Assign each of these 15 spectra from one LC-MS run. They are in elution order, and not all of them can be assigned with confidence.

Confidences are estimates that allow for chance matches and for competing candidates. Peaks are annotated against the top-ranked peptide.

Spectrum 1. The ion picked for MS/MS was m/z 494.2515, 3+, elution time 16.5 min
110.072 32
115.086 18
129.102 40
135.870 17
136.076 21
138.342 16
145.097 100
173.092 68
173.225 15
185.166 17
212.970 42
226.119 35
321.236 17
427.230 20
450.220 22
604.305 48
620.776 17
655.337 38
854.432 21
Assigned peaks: 427.23 (y3) | 655.34 (y5) | 854.43 (y7) | 604.31 (y10^2) | 173.09 (b2) | 129.10 (y1-H2O) | 145.10 (a2) | 226.12 (PQ internal) | 110.07 (H immonium)
Peptide call: TATPQQAQEVHE[+14.0157]K (unlikely, 35%)
Neutral mass: 1479.733 Da

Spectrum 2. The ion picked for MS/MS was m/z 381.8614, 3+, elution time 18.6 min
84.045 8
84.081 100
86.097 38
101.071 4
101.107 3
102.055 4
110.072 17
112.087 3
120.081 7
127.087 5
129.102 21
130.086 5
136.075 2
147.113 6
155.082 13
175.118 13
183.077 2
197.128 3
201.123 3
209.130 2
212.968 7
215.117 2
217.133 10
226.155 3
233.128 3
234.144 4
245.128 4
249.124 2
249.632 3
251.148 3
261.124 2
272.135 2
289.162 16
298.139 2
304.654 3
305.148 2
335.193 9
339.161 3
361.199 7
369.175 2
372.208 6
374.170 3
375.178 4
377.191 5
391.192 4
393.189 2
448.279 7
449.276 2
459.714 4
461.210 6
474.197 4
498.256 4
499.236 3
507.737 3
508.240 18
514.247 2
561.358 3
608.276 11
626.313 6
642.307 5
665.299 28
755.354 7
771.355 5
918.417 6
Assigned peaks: 175.12 (y1) | 377.19 (y2) | 514.25 (y3) | 642.31 (y4) | 771.36 (y5) | 918.42 (y6) | 459.71 (y6^2) | 508.24 (y7^2) | 339.16 (y7^3) | 226.16 (b2) | 499.24 (y7-H2O^2) | 209.13 (b2-NH3) | 101.11 (a1) | 84.05 (E-H2O immonium) | 84.08 (K-NH3 immonium) | 101.07 (Q immonium) | 102.06 (E immonium) | 110.07 (H immonium) | 112.09 (R-NH3 immonium) | 120.08 (F immonium)
Peptide call: KPFEQHW[+15.9949]R (unlikely, 30%) / KPFEQH[+15.9949]WR (unlikely, 10%)
The site of the modification is ambiguous.
Neutral mass: 1142.562 Da

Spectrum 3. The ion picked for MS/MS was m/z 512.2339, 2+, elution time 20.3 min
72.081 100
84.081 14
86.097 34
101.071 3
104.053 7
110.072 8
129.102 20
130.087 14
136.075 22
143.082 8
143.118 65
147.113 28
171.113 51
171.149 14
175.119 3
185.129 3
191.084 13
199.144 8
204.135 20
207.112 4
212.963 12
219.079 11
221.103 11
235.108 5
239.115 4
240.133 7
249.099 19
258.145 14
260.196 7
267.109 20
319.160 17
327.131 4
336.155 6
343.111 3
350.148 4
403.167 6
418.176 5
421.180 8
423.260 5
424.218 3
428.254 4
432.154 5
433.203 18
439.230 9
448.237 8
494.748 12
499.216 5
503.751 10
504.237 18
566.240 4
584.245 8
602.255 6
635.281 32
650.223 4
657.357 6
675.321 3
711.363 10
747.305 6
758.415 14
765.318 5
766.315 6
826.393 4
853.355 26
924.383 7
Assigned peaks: 147.11 (y1) | 204.14 (y2) | 319.16 (y3) | 433.20 (y4) | 504.24 (y5) | 635.28 (y6) | 766.32 (y7) | 853.36 (y8) | 924.38 (y9) | 171.11 (b2) | 258.15 (b3) | 129.10 (y1-H2O) | 130.09 (y1-NH3) | 418.18 (y8-H2O^2) | 240.13 (b3-H2O) | 143.12 (a2) | 191.08 (SM-CO internal) | 219.08 (SM internal) | 432.15 (MANN[+0.9840] internal) | 72.08 (V immonium) | 84.08 (K-NH3 immonium) | 104.05 (M immonium)
Peptide call: VASMMANN[+0.9840]GK (confident, 98%)
Formula: C40H70N12O15S2 | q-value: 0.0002 | Organism: Bos taurus | Neutral mass: 1022.453 Da

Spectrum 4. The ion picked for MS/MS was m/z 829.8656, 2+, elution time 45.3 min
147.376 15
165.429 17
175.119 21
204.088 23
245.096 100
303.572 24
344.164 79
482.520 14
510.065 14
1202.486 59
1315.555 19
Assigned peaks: 1202.49 (y11) | 1315.56 (y12) | 245.10 (b2) | 344.16 (b3)
Peptide call: PM[+15.9949]VISSGMQSMDTMK (possible, 55%)
Neutral mass: 1657.717 Da

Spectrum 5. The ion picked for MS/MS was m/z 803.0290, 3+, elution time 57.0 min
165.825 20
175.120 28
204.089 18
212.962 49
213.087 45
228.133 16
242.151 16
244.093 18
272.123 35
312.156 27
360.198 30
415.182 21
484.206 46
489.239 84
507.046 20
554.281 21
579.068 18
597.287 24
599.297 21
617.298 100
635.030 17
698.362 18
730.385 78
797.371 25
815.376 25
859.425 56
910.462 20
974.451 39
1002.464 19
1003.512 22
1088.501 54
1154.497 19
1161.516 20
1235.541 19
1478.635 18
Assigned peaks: 175.12 (y1) | 360.20 (y3) | 489.24 (y4) | 617.30 (y5) | 730.39 (y6) | 859.43 (y7) | 974.45 (y8) | 1088.50 (y9) | 1235.54 (y10) | 1478.64 (y12) | 815.38 (b8) | 599.30 (y5-H2O) | 213.09 (b2-H2O) | 312.16 (b3-H2O) | 484.21 (b5-H2O) | 597.29 (b6-H2O) | 797.37 (b8-H2O) | 910.46 (b9-H2O) | 228.13 (IN internal) | 242.15 (LQ internal) | 244.09 (NE internal) | 272.12 (VGD internal) | 415.18 (GDLE internal)
Peptide call: ETVGDLEAINEM[+15.9949]NDELQENAR isolated at M+1 (confident, 98%)
Formula: C96H156N28O42S | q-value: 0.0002 | Organism: Bos taurus | Neutral mass: 2406.065 Da (M+1 peak)

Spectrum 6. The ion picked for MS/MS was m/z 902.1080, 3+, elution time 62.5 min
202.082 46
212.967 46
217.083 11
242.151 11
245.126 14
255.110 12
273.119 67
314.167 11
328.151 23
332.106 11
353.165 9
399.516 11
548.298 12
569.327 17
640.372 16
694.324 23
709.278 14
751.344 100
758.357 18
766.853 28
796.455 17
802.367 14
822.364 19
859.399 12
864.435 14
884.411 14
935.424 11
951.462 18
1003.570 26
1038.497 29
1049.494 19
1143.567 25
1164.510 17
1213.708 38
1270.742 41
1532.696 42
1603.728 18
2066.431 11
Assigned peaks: 709.28 (y6) | 822.36 (y7) | 1049.49 (y10) | 1164.51 (y11) | 242.15 (b2) | 640.37 (b6) | 796.46 (b8)
Peptide call: IQELGVGVQEEEVQDGGLIDNM[+15.9949]DAK isolated at M+2 (probable, 90%)
Formula: C112H184N30O45S | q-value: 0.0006 | Organism: Bos taurus | Neutral mass: 2703.302 Da (M+2 peak)

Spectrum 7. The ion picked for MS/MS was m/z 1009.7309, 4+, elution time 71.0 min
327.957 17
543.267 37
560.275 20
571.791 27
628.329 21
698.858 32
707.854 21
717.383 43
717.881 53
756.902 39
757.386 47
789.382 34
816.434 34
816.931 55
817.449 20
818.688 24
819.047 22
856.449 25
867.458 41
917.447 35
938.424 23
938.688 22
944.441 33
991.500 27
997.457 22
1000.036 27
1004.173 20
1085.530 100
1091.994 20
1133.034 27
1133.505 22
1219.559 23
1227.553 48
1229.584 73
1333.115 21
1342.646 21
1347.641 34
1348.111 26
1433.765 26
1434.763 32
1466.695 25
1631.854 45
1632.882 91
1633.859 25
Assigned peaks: 560.28 (y5) | 789.38 (y7) | 1085.53 (y10) | 543.27 (y10^2) | 1229.58 (y12) | 1342.65 (y13) | 917.45 (b8) | 571.79 (b10^2) | 628.33 (b11^2) | 756.90 (b14^2) | 944.44 (b17^2) | 1227.55 (b22^2) | 698.86 (b13-NH3^2) | 1133.03 (b20-H2O^2) | 1133.51 (b20-NH3^2) | 1466.70 (b28-H2O^2)
Peptide call: HNRPEPVSPQLSAVMEDMYTNGPAALGSPAQTQGQEAR isolated at M+1 (likely, 75%) / HNRPEPVSPQLSAVMEDMYTN[+0.9840]GPAALGSPAQTQGQEAR (unlikely, 10%)
Either deamidation, or the instrument picked a heavier isotope.
Organism: Bos taurus | Neutral mass: 4034.894 Da (M+1 peak)

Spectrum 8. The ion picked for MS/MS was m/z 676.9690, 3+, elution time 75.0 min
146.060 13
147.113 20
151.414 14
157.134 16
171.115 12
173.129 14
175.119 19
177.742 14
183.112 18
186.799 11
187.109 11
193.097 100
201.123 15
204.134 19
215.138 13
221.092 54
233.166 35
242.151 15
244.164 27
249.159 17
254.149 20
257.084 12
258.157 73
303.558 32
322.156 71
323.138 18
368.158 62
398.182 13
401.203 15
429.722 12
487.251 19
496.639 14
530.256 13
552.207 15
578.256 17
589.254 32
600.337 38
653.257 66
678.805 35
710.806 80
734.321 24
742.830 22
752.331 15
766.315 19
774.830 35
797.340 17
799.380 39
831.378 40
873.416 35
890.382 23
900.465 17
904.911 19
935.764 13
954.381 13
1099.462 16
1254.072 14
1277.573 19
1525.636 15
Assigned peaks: 175.12 (y1) | 322.16 (y2) | 552.21 (y4) | 653.26 (y5) | 752.33 (y6) | 710.81 (y12^2) | 774.83 (y13^2) | 831.38 (y14^2) | 904.91 (y15^2) | 221.09 (b2) | 368.16 (b3) | 1277.57 (b11) | 258.16 (y2-CH4SO) | 589.25 (y5-CH4SO) | 734.32 (y6-H2O) | 678.81 (y12-CH4SO^2) | 742.83 (y13-CH4SO^2) | 766.32 (y13-NH3^2) | 799.38 (y14-CH4SO^2) | 193.10 (a2) | 173.13 (TV-CO internal) | 183.11 (TV-H2O internal) | 201.12 (TV internal) | 242.15 (IQ internal)
Peptide call: GYFIQPTVFSDVTDDM[+15.9949]R and a sodium ion in place of a proton (+21.982 Da), position not fixed by the fragments (probable, 90%)
Organism: Bos taurus | Neutral mass: 2027.885 Da

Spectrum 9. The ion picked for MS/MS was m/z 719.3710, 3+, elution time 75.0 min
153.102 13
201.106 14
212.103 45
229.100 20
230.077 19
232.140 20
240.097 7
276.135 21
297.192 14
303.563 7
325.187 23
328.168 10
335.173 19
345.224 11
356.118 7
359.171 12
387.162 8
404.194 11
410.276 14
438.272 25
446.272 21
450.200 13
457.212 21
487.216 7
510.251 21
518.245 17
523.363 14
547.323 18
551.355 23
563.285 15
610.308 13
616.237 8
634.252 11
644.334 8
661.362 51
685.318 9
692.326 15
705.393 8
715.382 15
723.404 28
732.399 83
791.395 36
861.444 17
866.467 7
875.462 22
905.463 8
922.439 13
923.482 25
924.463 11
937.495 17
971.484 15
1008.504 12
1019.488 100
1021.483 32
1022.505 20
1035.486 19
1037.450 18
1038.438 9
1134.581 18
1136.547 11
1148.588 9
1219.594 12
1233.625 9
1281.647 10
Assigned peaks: no ion series assigned
Peptide call: no peptide assigned
Neutral mass: 2155.091 Da

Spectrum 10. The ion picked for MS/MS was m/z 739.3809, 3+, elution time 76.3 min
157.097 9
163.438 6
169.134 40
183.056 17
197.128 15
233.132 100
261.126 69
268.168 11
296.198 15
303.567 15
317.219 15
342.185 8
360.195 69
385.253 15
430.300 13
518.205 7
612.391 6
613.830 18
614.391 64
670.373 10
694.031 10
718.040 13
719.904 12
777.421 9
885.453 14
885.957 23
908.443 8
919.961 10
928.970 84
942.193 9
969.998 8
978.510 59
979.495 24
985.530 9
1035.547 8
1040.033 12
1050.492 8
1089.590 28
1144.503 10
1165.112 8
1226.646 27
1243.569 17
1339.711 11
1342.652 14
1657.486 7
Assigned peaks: 317.22 (y3) | 430.30 (y4) | 614.39 (y6) | 1089.59 (y10) | 1226.65 (y11) | 613.83 (y11^2) | 1339.71 (y12) | 670.37 (y12^2) | 719.90 (y13^2) | 777.42 (y14^2) | 885.45 (y16^2) | 928.97 (y17^2) | 978.51 (y18^2) | 261.13 (b2) | 360.20 (b3) | 985.53 (y9-NH3) | 919.96 (y17-H2O^2) | 970.00 (y18-NH3^2) | 197.13 (b2-CH4SO) | 296.20 (b3-CH4SO) | 342.19 (b3-H2O) | 233.13 (a2) | 268.17 (AVP internal) | 885.96 (y16^2 iso1)
Peptide call: M[+15.9949]LVSSEDVLHSW[+31.9898]AVPSLGLK (probable, 85%)
Formula: C98H158N24O32S | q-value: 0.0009 | Neutral mass: 2215.121 Da

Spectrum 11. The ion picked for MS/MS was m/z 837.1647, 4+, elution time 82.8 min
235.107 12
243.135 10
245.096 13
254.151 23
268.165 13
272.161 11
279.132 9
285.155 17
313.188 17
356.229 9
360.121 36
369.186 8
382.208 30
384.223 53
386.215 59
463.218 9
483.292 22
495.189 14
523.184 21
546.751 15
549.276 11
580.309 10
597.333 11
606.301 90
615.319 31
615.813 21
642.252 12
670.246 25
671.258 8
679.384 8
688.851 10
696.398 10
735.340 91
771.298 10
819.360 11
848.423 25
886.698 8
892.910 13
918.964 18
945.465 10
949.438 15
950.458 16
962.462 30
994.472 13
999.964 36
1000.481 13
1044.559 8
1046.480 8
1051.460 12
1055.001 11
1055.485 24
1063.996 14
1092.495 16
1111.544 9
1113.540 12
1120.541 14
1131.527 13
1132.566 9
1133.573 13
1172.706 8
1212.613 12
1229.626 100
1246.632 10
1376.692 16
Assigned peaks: 386.22 (y3) | 549.28 (y4) | 606.30 (y5) | 735.34 (y6) | 848.42 (y7) | 962.46 (y8) | 1132.57 (y10) | 1229.63 (y11) | 615.32 (y11^2) | 1376.69 (y12) | 688.85 (y12^2) | 313.19 (b3) | 384.22 (b4) | 483.29 (b5) | 597.33 (b7) | 696.40 (b8) | 369.19 (y3-NH3) | 1212.61 (y11-NH3) | 892.91 (y15-NH3^2) | 580.31 (b7-NH3) | 679.38 (b8-NH3) | 356.23 (a4) | 235.11 (SF internal) | 243.14 (LE internal) | 245.10 (PM[+15.9949] internal) | 268.17 (PGL internal) | 285.16 (VNA internal) | 360.12 (PM[+15.9949]D internal) | 382.21 (PGLN internal) | 463.22 (SFLD internal) | 523.18 (PM[+15.9949]DY internal) | 1133.57 (y10 iso1)
Peptide call: VVNAVGGVSFLDSVTPM[+15.9949]DYFPGLNLEGYPNR isolated at M+2 (probable, 95%)
Formula: C151H227N37O47S | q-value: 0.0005 | Organism: Bos taurus | Neutral mass: 3344.630 Da (M+2 peak)

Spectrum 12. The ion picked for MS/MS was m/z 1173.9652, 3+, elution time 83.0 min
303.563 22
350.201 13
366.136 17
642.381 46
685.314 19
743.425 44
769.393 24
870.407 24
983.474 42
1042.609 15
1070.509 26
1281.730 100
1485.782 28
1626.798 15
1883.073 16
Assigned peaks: 642.38 (y6) | 743.43 (y7) | 1042.61 (y10) | 1281.73 (y13) | 1485.78 (y15) | 685.31 (b7) | 870.41 (b9) | 983.47 (b10) | 1070.51 (b11)
Peptide call: AALANEDGQISPGSLLLAGAIAGM[+15.9949]PAASLVTPADVIK isolated at M+1 (probable, 90%)
Formula: C154H260N40O51S | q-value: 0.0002 | Organism: Bos taurus | Neutral mass: 3518.874 Da (M+1 peak)

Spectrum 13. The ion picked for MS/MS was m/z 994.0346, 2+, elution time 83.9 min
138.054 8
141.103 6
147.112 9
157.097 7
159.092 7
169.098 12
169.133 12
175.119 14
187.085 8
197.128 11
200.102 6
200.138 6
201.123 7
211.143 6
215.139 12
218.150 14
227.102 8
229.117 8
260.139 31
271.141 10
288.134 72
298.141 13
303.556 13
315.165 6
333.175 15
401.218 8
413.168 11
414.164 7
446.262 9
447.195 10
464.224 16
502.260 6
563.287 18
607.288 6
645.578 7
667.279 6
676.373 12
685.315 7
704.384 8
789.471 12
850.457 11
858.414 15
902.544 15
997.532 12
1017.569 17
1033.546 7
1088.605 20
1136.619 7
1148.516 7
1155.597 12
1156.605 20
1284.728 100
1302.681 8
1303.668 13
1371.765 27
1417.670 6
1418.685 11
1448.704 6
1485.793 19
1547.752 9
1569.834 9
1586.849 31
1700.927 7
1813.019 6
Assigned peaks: 175.12 (y1) | 464.22 (y3) | 563.29 (y4) | 676.37 (y5) | 902.54 (y7) | 1017.57 (y8) | 1088.61 (y9) | 1284.73 (y11) | 1371.77 (y12) | 1485.79 (y13) | 1586.85 (y14) | 288.13 (b2) | 401.22 (b3) | 502.26 (b4) | 447.20 (y3-NH3) | 1569.83 (y14-NH3) | 260.14 (a2) | 169.13 (PV-CO internal) | 197.13 (PV internal) | 201.12 (DL-CO internal) | 215.14 (IT internal) | 229.12 (DL internal) | 159.09 (W immonium)
Peptide call: TWITNSPVADLLIVW[+31.9898]AR (probable, 90%)
Formula: C92H143N23O26 | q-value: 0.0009 | Organism: Bos taurus | Neutral mass: 1986.055 Da

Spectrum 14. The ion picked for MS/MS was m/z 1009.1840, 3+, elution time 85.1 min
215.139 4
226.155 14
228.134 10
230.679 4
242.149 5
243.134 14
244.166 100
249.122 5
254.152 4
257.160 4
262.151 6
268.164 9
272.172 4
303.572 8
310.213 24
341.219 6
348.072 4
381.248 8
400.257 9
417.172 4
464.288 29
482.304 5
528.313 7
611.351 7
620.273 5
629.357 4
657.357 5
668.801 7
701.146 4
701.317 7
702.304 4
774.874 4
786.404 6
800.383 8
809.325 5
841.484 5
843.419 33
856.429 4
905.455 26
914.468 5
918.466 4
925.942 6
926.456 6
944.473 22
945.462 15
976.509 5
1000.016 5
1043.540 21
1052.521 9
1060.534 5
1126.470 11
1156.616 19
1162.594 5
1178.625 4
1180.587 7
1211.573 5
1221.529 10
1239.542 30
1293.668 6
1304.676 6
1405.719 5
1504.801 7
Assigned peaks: 244.17 (y2) | 400.26 (y4) | 528.31 (y5) | 657.36 (y6) | 786.40 (y7) | 843.42 (y8) | 944.47 (y9) | 1043.54 (y10) | 1156.62 (y11) | 1126.47 (b11) | 1239.54 (b12) | 226.16 (y2-H2O) | 926.46 (y9-H2O) | 1293.67 (y25-NH3^2) | 1221.53 (b12-H2O) | 228.13 (GAV internal) | 249.12 (TF internal) | 254.15 (GVP internal) | 310.21 (VIP internal) | 341.22 (GAVI internal) | 381.25 (AVIP internal)
Peptide call: M[+15.9949]SVSMTMN[+0.9840]GAVIPVLATFIVTGEEQGVPK isolated at M+2 (probable, 90%)
Formula: C132H219N31O43S3 | Organism: Bos taurus | Neutral mass: 3024.530 Da (M+2 peak)

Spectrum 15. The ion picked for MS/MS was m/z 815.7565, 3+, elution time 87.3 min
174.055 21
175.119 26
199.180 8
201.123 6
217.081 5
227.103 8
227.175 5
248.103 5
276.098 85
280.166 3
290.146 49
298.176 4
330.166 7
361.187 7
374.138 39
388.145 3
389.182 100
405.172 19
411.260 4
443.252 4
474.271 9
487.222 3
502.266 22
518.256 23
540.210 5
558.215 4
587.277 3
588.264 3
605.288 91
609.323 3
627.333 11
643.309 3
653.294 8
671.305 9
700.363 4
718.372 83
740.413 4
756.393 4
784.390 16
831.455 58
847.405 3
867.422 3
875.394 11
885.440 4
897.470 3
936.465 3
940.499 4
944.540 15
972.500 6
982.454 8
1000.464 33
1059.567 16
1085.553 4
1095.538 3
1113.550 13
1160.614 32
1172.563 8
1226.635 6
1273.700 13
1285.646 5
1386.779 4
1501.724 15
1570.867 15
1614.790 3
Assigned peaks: 175.12 (y1) | 290.15 (y2) | 405.17 (y3) | 518.26 (y4) | 605.29 (y5) | 718.37 (y6) | 831.46 (y7) | 944.54 (y8) | 1059.57 (y9) | 1160.61 (y10) | 1273.70 (y11) | 1386.78 (y12) | 1570.87 (y14) | 972.50 (y17^2) | 276.10 (b2) | 389.18 (b3) | 502.27 (b4) | 875.39 (b7) | 1172.56 (b10) | 1285.65 (b11) | 1501.72 (b13) | 388.15 (y3-NH3) | 587.28 (y5-H2O) | 588.26 (y5-NH3) | 700.36 (y6-H2O) | 940.50 (y17-CH4SO^2) | 248.10 (a2) | 361.19 (a3) | 474.27 (a4) | 847.41 (a7) | 199.18 (IL-CO internal) | 201.12 (SL internal) | 217.08 (TD internal) | 227.10 (PE internal) | 227.18 (IL internal) | 280.17 (PSL-H2O internal) | 298.18 (PSL internal) | 330.17 (ITD internal) | 374.14 (PEM[+15.9949] internal) | 411.26 (PSLI internal) | 443.25 (LITD internal) | 487.22 (LPEM[+15.9949] internal) | 627.33 (PSLITD internal) | 671.31 (PEM[+15.9949]PSL internal)
Peptide call: GW[+31.9898]ILPEM[+15.9949]PSLITDILLSLDDR (probable, 85%)
Formula: C109H177N25O36S | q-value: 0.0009 | Organism: Bos taurus | Neutral mass: 2444.248 Da

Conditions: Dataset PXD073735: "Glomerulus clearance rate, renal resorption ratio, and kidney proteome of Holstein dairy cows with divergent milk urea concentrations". The sample comes from Bos taurus. Proteolysis was carried out with trypsin. Run on Q Exactive HF.